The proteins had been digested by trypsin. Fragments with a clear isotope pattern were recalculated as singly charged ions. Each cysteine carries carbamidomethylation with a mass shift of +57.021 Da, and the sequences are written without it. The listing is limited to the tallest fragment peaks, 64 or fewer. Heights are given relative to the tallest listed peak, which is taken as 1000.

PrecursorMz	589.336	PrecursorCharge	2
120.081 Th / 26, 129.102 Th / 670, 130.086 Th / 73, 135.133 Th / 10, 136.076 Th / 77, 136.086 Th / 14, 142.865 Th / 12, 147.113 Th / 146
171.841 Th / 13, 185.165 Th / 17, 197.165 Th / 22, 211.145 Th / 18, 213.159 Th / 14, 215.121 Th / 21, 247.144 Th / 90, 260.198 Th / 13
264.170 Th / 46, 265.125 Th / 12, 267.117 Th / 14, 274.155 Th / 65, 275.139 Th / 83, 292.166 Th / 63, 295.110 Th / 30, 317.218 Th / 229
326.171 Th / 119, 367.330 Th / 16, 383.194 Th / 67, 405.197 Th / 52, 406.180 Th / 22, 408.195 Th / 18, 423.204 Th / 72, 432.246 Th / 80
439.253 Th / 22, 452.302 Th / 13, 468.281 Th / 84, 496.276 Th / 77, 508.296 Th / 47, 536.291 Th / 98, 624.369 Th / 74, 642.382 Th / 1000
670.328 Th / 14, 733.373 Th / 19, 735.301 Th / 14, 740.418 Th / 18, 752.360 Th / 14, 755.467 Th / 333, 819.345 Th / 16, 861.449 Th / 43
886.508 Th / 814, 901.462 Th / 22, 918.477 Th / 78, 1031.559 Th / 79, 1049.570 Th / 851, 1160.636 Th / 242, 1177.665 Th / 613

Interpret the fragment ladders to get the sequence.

A precursor at m/z 589.336 with charge 2+ means a neutral mass of 1176.657 Da.

y series read C-terminus first; origin at water plus a proton (19.018):
y1 147.113: +128.095 = K
y2 260.198: +113.085 = L/I
y3 317.218: +57.020 = G
y4 432.246: +115.028 = D
y6 642.382: +210.136 = possibly L/I + P
y7 755.467: +113.085 = L/I
y8 886.508: +131.041 = M
y9 1049.570: +163.062 = Y
Delta (MH+ - last y): 128.09 = K

b ladder from the N-terminus, baseline proton = 1.007:
b2 292.166: +291.159 = possibly K + Y
b3 423.204: +131.038 = M
b4 536.291: +113.087 = L/I
b ion 861.449: +325.158 = a stretch of undetermined residues
b ion 918.477: +57.028 = G
b ion 1031.559: +113.082 = L/I
Delta mass, final b ion to full peptide (MH+ minus water): 128.10 = K

Together the steps give KYML(210.136 Da)DGLK, with each open stretch written as its mass. Each L may be isoleucine.

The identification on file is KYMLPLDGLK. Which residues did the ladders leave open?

The gap of 210.136 is PL, calculated 210.137.
Total: 1176.658 Da calculated, 1176.657 Da from the precursor.

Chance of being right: 0.99
Peak assignments: y6 = 642.382, y9 = 1049.570, y8 = 886.508, y1-H2O = 129.102, precursor = 1177.665, y7 = 755.467, y3 = 317.218, y1 = 147.113, internal PLD = 326.171, b4 = 536.291, b2-NH3 = 275.139, y4 = 432.246, b9 = 1031.559, b8 = 918.477, immonium Y = 136.076, internal PLDGL = 496.276, y6-H2O = 624.369, y1-NH3 = 130.086, b3 = 423.204, internal PLDG = 383.194, b2-H2O = 274.155, b2 = 292.166, b3-H2O = 405.197, a4 = 508.296, a2 = 264.170, b7 = 861.449, internal YM = 295.110, b3-NH3 = 406.180, internal LPLD = 439.253, internal YML = 408.195, internal LP = 211.145, internal YM-CO = 267.117, y2 = 260.198